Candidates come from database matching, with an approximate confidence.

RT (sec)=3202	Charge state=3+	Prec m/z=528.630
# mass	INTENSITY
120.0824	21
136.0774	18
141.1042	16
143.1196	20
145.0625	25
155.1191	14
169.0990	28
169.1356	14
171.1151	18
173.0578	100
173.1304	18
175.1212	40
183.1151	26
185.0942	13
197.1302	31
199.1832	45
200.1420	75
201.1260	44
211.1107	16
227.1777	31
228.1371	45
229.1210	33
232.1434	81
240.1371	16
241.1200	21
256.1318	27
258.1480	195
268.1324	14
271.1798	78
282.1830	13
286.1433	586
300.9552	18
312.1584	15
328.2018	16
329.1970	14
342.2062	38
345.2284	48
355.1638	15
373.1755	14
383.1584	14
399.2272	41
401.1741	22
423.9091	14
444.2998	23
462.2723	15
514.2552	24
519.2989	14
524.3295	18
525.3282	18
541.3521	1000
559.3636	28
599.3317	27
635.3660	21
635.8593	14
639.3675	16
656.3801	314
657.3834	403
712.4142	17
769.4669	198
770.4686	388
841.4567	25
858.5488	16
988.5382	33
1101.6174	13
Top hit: NLSPALFEIHSLSR, probability 90%
Modified residues: none
Calculated monoisotopic mass: 1582.8467 Da
Share of listed intensity explained: 8%
Bond coverage: 9 of 13
Species: Leuconostoc gasicomitatum
Neutral mass: 1582.868 Da
Labelled peaks: 175.1212 [y1], 462.2723 [y4], 599.3317 [y5], 712.4142 [y6], 841.4567 [y7], 988.5382 [y8], 1101.6174 [y9], 635.3660 [y11²⁺], 423.9091 [y11³⁺], 228.1371 [b2], 211.1107 [b2-NH3], 200.1420 [a2], 120.0824 [imm. F]
Looks chimeric with: DGLLDPVIGR, charge 2, m/z 527.81; its peaks: 173.0578 [b2], 232.1434 [y2], 286.1433 [b3], 345.2284 [y3], 399.2272 [b4], 444.2998 [y4], 514.2552 [b5], 541.3521 [y5], 656.3801 [y6], 769.4669 [y7]

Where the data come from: The proteins underwent trypsin digestion. For these measurements the instrument was Q Exactive HF-X and fragmentation was done by HCD.